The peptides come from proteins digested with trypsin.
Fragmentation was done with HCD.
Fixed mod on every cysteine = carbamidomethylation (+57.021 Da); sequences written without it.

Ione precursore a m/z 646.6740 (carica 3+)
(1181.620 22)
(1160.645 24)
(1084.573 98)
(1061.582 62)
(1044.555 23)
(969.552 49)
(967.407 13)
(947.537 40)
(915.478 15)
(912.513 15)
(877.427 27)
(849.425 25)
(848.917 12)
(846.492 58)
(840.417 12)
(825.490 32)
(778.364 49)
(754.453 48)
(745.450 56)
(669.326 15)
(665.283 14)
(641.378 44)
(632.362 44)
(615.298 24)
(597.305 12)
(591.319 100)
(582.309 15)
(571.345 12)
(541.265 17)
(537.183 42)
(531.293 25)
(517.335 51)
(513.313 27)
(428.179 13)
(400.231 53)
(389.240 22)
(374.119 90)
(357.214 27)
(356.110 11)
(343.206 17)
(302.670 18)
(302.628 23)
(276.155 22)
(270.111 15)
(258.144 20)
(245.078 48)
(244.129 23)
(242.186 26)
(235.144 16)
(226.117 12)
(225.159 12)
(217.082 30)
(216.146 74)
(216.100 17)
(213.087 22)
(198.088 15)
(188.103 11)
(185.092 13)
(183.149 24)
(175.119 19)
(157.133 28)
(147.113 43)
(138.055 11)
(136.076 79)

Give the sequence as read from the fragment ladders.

The precursor has m/z 646.6740 and charge 3+, which gives a neutral mass of 1937.000 Da.

Starting from water plus a proton (19.018), the y series reads from the C-terminus:
y1 147.113: +128.095 = K
y2 276.155: +129.042 = E
y3 389.240: +113.085 = L/I
y4 517.335: +128.095 = K
y5 632.362: +115.027 = D
y6 745.450: +113.088 = L/I
y7 846.492: +101.042 = T
y8 947.537: +101.045 = T
y9 1061.582: +114.045 = N
y10 1160.645: +99.063 = V
Last y -> MH+ (whole peptide): 777.36 = a gap (residues unknown)

With a proton (1.007) as the starting point, the b ladder from the N-terminus reads:
b2 242.186: +241.179 = a gap (could be K + L/I, in either order)
b3 357.214: +115.028 = D
b5 615.298: +258.084 = a mass that would fit E + E
b6 778.364: +163.066 = Y
b7 877.427: +99.063 = V

These steps get as far as <241.179>D<258.084>YVNTTLDKLEK, leaving the gaps open. L is written for L/I.

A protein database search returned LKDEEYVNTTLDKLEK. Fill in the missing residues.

Gap 241.179 -> LK (241.179)
Gap 258.084 -> EE (258.085)
Its calculated mass is 1936.999 Da, and the precursor gives 1937.000.

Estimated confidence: near certain
Explained peaks: int DEE = 374.119 | imm(Y) = 136.076 | y9 = 1061.582 | y7 = 846.492 | y6 = 745.450 | y4 = 517.335 | b6 = 778.364 | y5 = 632.362 | y1 = 147.113 | int DEEY = 537.183 | y8 = 947.537 | b3 = 357.214 | b7 = 877.427 | b2 = 242.186 | y9++ = 531.293 | y10 = 1160.645 | b5 = 615.298 | y9-NH3 = 1044.555 | y3 = 389.240 | y2 = 276.155 | y2-H2O = 258.144 | y14++ = 848.917 | b2-NH3 = 225.159 | int DEE-H2O = 356.110